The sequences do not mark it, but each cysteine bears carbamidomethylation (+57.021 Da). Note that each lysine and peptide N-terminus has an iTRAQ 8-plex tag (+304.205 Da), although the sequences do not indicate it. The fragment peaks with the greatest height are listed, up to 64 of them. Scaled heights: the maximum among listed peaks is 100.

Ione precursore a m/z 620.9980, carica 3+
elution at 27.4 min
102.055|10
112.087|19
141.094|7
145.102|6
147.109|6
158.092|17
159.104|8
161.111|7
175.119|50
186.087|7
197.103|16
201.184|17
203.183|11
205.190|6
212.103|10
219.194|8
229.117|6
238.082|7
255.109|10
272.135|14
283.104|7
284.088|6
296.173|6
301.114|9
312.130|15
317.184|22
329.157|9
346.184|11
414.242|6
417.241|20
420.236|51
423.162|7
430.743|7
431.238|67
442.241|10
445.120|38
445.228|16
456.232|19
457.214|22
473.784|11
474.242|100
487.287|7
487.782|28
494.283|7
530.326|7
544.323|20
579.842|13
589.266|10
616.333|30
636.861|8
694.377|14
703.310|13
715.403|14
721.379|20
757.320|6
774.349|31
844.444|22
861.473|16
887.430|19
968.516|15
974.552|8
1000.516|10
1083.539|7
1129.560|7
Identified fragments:
ion	m/z
y1+	175.12
y3+	346.18
y4+	474.24
y5+	589.27
y6+	703.31
y7+	774.35
y8+	887.43
y9+	1000.52
y10+	1129.56
y13++	721.38
b1+	420.24
b3++	317.18
b5+	861.47
b5++	431.24
b6+	974.55
b6++	487.78
b7++	544.32
b8++	579.84
b9++	636.86
b10++	694.38
y1-NH3+	158.09
y2-NH3+	272.14
y3-NH3+	329.16
y4-H2O+	456.23
y4-NH3+	457.21
y7-NH3+	757.32
b3-NH3+	616.33
b4-NH3+	715.40
b5-NH3+	844.44
int AN	186.09
int VE	229.12
int AND	301.11
int GRVE	442.24
E immonium	102.06
R-NH3 immonium	112.09
Best candidate: N(deam)GRVEIIANDQGNR, 0.99
PTMs: deamidation on N1
Molecular formula: C69[13C]7H129N26[15N]O27
Monoisotopic mass: 1859.9756 Da
Precursor error: -1.9 ppm
Observed mass: 1859.972 Da
Order not fixed by the main ion series: G2-R3, G12-N13

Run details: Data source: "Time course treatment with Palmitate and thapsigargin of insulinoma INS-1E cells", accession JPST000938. The sample material stems from Rattus rattus. Recorded for this sample: material: INS-1E insulinoma cells; strain: INS-1E. Digested with trypsin. Run on LTQ Orbitrap Velos, fragmented with HCD.